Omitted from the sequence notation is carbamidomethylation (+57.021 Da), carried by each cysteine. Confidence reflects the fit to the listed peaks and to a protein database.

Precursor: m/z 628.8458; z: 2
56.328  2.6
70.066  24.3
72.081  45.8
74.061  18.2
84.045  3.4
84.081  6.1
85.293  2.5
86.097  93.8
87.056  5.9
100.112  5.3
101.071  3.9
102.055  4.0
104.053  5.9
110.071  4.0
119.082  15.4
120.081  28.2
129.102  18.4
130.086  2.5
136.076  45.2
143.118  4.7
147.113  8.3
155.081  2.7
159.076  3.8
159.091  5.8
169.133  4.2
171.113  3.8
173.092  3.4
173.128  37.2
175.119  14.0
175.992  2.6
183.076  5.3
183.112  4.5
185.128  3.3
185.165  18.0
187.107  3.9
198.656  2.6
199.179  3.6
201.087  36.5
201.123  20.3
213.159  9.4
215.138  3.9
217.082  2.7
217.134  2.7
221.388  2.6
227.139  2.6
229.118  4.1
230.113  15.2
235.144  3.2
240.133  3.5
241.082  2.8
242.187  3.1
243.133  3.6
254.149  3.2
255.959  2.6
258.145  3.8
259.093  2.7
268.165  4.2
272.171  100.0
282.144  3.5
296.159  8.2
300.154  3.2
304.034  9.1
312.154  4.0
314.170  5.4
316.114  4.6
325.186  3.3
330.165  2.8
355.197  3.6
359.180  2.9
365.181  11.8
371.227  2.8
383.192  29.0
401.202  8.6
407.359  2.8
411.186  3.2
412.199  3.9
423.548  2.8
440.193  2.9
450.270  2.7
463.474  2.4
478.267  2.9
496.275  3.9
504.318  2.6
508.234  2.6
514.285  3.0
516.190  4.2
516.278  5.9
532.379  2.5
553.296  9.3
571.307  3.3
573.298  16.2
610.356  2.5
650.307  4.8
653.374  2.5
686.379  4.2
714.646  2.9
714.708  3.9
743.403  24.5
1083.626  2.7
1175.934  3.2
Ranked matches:
  EALSLGISVDPR, secure, 99%
PTMs: none
Formula: C54H93N15O19
Calculated monoisotopic mass: 1255.6772 Da
Protein: Large subunit ribosomal protein L13e (CNAG_06095, J9W2G5)
Location: 88-99
Organism: Cryptococcus neoformans
Precursor neutral mass: 1255.677 Da
Peak annotations:
m/z 175.119: y1
m/z 272.171: y2
m/z 573.298: y5
m/z 686.379: y6
m/z 743.403: y7
m/z 201.087: b2
m/z 314.170: b3
m/z 401.202: b4
m/z 514.285: b5
m/z 571.307: b6
m/z 183.076: b2-H2O
m/z 296.159: b3-H2O
m/z 383.192: b4-H2O
m/z 496.275: b5-H2O
m/z 553.296: b6-H2O
m/z 102.055: a1
m/z 173.092: a2
m/z 143.118: internal LG-CO
m/z 171.113: internal LG
m/z 173.128: internal LS-CO
m/z 183.112: internal LS-H2O
m/z 185.128: internal AL
m/z 187.107: internal SV
m/z 201.123: internal LS
m/z 240.133: internal SLG-H2O
m/z 258.145: internal SLG
m/z 312.154: internal VDP
m/z 371.227: internal LSLG
m/z 70.066: immonium P
m/z 72.081: immonium V
m/z 84.045: immonium E-H2O
m/z 86.097: immonium L/I

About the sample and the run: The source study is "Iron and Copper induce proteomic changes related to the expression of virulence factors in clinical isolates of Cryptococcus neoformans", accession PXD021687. The sample was prepared from Cryptococcus neoformans VNI. Sample conditions: strain: clinical isolate 2807 (VNI); material: cytoplasmic protein extract of yeast cells; medium: minimal medium. The proteins had been digested by trypsin. Acquisition instrument: Q Exactive HF.